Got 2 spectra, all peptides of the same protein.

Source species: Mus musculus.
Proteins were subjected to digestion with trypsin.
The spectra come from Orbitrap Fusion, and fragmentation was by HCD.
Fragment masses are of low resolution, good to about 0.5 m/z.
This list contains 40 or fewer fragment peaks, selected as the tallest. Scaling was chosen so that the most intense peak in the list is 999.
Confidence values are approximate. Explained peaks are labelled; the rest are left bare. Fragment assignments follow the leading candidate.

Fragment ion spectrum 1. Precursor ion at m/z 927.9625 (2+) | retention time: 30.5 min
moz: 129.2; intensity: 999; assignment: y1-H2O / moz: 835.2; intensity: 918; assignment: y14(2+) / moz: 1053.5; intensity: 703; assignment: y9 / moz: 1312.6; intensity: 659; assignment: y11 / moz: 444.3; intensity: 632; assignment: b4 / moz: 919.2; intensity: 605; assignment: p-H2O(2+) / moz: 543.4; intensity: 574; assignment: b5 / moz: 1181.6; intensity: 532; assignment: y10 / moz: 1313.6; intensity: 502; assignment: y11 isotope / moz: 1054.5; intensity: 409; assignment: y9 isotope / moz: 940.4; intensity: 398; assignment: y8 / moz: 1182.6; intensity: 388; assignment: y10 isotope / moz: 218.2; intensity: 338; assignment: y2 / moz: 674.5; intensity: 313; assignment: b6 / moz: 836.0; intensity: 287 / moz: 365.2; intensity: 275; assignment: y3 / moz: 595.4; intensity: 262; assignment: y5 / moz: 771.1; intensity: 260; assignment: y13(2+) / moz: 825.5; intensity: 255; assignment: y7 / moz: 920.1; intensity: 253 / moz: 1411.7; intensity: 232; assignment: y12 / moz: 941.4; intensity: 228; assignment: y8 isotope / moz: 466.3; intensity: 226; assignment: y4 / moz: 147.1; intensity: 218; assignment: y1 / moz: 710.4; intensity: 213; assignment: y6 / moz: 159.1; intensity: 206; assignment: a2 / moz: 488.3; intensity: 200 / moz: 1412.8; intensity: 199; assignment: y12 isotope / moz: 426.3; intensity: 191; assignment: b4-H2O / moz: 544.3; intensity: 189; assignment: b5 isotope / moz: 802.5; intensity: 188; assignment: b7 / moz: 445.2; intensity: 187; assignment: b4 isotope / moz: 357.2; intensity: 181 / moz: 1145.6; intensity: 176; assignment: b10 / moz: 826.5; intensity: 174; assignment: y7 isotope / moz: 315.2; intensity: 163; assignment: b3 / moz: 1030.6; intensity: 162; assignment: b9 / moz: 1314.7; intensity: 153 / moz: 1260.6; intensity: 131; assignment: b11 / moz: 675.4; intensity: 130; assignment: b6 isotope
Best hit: SVKEVMKLDDDETFAK [very high, 99%]

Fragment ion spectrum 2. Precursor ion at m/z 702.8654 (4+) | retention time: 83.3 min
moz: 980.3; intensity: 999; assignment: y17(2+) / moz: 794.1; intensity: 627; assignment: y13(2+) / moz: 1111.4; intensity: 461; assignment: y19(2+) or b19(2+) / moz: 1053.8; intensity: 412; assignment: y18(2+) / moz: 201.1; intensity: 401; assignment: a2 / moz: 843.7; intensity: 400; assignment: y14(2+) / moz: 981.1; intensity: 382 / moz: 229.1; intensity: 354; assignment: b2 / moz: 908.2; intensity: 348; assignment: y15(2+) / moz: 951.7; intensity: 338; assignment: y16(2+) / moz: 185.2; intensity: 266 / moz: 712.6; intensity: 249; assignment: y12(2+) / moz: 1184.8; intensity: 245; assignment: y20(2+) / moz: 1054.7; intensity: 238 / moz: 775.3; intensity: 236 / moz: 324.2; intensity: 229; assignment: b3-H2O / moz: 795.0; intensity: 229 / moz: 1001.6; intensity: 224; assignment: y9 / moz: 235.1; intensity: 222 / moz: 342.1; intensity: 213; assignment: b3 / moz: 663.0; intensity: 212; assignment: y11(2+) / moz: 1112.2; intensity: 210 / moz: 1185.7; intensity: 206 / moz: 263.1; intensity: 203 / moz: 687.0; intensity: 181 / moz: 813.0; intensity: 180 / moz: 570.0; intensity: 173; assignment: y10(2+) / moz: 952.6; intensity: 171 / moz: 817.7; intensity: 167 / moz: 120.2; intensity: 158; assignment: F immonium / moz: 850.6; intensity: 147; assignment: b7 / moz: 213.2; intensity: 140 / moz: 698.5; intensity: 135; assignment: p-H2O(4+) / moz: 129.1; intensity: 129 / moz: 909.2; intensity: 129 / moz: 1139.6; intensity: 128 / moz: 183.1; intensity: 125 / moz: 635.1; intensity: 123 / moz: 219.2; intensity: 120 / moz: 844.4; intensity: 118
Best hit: EVLVFDFGSEVYVWHGKEVTLAQR [very high, 99%]

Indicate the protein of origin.
Supervillin (Svil, Q8K4L3).